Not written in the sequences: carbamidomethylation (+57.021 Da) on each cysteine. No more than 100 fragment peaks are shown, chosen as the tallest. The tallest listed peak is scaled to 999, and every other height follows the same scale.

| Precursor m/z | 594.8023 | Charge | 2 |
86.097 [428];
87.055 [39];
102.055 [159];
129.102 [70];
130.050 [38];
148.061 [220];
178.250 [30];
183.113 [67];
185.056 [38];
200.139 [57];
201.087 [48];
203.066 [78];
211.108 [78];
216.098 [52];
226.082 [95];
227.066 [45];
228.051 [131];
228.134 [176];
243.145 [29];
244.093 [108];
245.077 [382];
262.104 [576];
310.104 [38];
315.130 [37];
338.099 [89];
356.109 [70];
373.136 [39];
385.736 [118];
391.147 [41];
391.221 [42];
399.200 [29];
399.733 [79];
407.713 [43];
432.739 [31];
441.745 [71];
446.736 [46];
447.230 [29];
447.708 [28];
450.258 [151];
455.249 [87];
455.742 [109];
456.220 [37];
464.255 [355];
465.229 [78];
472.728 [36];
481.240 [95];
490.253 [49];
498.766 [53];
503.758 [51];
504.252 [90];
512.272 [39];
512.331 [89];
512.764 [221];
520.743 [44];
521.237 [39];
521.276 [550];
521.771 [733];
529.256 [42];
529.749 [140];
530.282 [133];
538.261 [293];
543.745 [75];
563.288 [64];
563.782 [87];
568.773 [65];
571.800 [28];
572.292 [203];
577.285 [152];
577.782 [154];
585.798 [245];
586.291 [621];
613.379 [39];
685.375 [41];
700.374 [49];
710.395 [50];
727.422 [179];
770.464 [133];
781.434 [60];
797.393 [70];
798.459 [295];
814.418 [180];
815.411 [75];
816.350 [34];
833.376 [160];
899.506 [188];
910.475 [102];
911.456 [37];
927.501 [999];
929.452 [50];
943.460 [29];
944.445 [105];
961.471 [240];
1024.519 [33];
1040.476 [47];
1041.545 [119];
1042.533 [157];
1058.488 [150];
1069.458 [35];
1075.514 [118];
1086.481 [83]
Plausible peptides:
#1 INKRTNAENE | almost certain, 99%
Calculated monoisotopic mass: 1187.5895 Da; Mass error: +0.5 ppm; Cleavages seen: 9 of 9; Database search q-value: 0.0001; From protein: Keratin, type II cytoskeletal 1 (KRT1, P04264); Protein's organism: Homo sapiens; Precursor neutral mass: 1187.590 Da; Residues the ladder does not order: none
Interpreted peaks: 148.061 y1+; 262.104 y2+; 391.147 y3+; 833.376 y7+; 961.471 y8+; 481.240 y8++; 1075.514 y9+; 538.261 y9++; 228.134 b2+; 512.331 b4+; 613.379 b5+; 727.422 b6+; 798.459 b7+; 399.733 b7++; 927.501 b8+; 464.255 b8++; 1041.545 b9+; 521.276 b9++; 130.050 y1-H2O+; 244.093 y2-H2O+; 245.077 y2-NH3+; 373.136 y3-H2O+; 816.350 y7-NH3+; 943.460 y8-H2O+; 944.445 y8-NH3+; 472.728 y8-NH3++; 1058.488 y9-NH3+; 529.256 y9-H2O++; 529.749 y9-NH3++; 211.108 b2-NH3+; 710.395 b6-NH3+; 781.434 b7-NH3+; 391.221 b7-NH3++; 910.475 b8-NH3+; 455.249 b8-H2O++; 455.742 b8-NH3++; 1024.519 b9-NH3+; 512.272 b9-H2O++; 512.764 b9-NH3++; 200.139 a2+; 770.464 a7+; 899.506 a8+; 585.798 precursor-H2O++; 586.291 precursor-NH3++; 201.087 AE internal; 216.098 TN internal; 243.145 NK internal; 315.130 NAE internal; 86.097 imm L/I; 87.055 imm N; 102.055 imm E

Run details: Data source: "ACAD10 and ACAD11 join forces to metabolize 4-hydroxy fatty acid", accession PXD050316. The sample was obtained from Homo sapiens. Conditions of this sample: material: cell lysate affinity pull-down; extract: anti-HA pull-down. Enzymatic digestion was performed using Glu-C. Spectra were acquired by HCD fragmentation; the instrument was Orbitrap Fusion Lumos.